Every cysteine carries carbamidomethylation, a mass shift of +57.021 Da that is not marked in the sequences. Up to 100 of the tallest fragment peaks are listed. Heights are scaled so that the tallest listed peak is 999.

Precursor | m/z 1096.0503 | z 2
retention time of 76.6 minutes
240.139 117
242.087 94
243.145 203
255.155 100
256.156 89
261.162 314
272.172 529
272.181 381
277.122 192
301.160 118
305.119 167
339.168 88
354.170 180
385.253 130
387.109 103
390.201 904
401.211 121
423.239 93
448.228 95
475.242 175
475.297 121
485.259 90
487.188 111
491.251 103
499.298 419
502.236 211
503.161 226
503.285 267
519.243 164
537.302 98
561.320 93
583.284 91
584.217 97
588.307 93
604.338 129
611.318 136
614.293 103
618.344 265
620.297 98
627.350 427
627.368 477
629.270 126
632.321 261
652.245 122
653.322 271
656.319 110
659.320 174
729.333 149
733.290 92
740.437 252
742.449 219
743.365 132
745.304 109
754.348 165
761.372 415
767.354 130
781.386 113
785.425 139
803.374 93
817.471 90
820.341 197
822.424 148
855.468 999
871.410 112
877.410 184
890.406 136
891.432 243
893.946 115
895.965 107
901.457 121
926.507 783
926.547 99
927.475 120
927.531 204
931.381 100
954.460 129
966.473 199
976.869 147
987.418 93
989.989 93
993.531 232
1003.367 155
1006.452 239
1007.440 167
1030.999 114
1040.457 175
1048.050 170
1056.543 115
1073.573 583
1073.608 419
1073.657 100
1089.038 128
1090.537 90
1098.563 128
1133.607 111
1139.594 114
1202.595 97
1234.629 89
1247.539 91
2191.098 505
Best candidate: LFELEEEDLFADIQNLPR, near certain
Elemental formula: C99H151N23O33; Mass error: +0.7 ppm; Backbone bonds with an ion: 14 of 17; Stretches of unproven order: L1-F2, D8-L9, P17-R18
Ion assignments:
ion	m/z
y2	272.172
y3	385.253
y4	499.298
y5	627.350
y6	740.437
y7	855.468
y8	926.507
y9	1073.573
y15++	901.457
b2	261.162
b3	390.201
b4	503.285
b5	632.321
b6	761.372
b7	890.406
y9-NH3	1056.543
y17-NH3++	1030.999
b2-H2O	243.145
b6-H2O	743.365
b8-H2O	987.418
p	2191.098
int EEED	503.161
int FELE	519.243

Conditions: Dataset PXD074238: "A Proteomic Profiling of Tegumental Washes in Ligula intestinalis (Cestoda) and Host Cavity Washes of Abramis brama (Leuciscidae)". Sample conditions: extract: PBS wash with protease inhibitors. The digest was prepared with trypsin. The spectra were recorded on timsTOF Pro.